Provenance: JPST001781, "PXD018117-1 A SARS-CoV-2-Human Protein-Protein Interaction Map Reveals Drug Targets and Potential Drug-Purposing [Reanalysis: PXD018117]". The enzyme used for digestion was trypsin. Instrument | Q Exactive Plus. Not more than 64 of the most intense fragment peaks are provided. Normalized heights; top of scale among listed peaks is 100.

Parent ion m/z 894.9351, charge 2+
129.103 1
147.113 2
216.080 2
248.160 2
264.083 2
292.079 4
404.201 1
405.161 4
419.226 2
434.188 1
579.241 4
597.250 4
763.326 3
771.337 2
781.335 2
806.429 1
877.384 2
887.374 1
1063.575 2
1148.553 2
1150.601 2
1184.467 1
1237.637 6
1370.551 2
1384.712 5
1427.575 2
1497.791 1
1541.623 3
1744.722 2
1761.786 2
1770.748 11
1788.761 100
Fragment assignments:
806.429,y7
1063.575,y10 +GTV
1150.601,y11 +S
1237.637,y12 +S
1384.712,y13 +F
1497.791,y14 +L
292.079,b2 +C[Carbamidomethyl]M
405.161,b3 +L
264.083,a2
Interpretation: C[Carbamidomethyl]MLFSSGTVQLTTTSR
Confidence: 90%
Alternative assignments: nothing close
Formula: C74H125N21O26S2; Theoretical neutral mass: 1787.8546 Da; Error: +0.6 ppm; Explained intensity: 15%; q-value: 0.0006; Observed mass: 1787.856 Da